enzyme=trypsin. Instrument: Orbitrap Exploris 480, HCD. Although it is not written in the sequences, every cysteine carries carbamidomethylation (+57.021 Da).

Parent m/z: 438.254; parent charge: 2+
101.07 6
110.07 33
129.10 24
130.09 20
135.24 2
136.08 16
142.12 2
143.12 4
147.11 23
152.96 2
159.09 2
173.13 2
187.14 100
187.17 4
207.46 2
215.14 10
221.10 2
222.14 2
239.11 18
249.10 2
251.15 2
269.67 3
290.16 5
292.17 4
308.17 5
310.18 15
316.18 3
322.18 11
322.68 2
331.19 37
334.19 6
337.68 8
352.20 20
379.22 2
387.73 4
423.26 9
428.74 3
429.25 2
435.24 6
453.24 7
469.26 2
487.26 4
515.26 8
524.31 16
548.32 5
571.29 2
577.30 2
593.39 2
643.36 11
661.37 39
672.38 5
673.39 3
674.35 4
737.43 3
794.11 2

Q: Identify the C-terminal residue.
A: K, lysine.

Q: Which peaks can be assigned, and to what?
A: y1+ 147.11 | y2+ 310.18 | y3+ 423.26 | y4+ 524.31 | y5+ 661.37 | y5++ 331.19 | y6++ 387.73 | b2+ 215.14 | b3+ 352.20 | b4+ 453.24 | y1-H2O+ 129.10 | y1-NH3+ 130.09 | y5-H2O+ 643.36 | y5-H2O++ 322.18 | y6-NH3++ 379.22 | b3-H2O+ 334.19 | b4-H2O+ 435.24 | b5-H2O+ 548.32 | a2+ 187.14 | precursor-H2O++ 429.25 | int HT-H2O 221.10 | int HT 239.11 | int IH 251.15 | int HTIY 515.26 | imm(H) 110.07 | imm(Y) 136.08

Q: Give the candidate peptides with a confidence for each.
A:
#1 TIHTIYK (0.99)

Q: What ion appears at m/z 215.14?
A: m/z 215.14 = b2+; the first 2 residues (TI), charge 1+.